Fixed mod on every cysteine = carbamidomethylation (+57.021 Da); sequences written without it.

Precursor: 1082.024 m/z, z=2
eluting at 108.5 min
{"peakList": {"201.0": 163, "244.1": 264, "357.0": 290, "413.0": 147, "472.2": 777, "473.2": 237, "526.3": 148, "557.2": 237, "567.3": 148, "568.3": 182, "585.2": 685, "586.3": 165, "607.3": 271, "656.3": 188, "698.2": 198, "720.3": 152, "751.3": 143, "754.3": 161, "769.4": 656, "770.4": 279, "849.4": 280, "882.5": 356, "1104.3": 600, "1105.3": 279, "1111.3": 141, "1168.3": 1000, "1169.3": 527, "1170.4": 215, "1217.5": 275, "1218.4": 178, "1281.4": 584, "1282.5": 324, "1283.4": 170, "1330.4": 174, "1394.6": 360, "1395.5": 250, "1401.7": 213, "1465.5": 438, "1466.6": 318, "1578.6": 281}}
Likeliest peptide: DLQDIIAILGM(+15.99)DELSEEDK
Assignment confidence: very high, 99%
Mods: oxidation on M11
Molecular formula: C91H151N21O37S
Calculated monoisotopic mass: 2162.0300 Da
Observed mass: 2162.033 Da
Order not shown by the fragments: D1-Q3, M11-D12, S15-K19
Matched peaks:
* 201.0 = a2
* 244.1 = y2-H2O
* 357.0 = b3
* 472.2 = b4
* 473.2 = b4 isotope
* 557.2 = a5
* 567.3 = b5-H2O
* 568.3 = b5-NH3
* 585.2 = b5
* 586.3 = b5 isotope
* 607.3 = y5
* 698.2 = b6
* 720.3 = y6
* 751.3 = b7-H2O
* 769.4 = b7
* 770.4 = b7 isotope
* 849.4 = y7
* 882.5 = b8
* 1111.3 = y9
* 1168.3 = y10
* 1169.3 = y10 isotope
* 1281.4 = y11
* 1282.5 = y11 isotope
* 1394.6 = y12
* 1395.5 = y12 isotope
* 1465.5 = y13
* 1466.6 = y13 isotope
* 1578.6 = y14

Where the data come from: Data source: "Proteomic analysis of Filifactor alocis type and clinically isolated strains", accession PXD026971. Taxon: Filifactor alocis. The digesting enzyme was trypsin. Setup: Orbitrap Fusion, HCD. Fragments were measured at unit resolution, so match them within 0.5 m/z.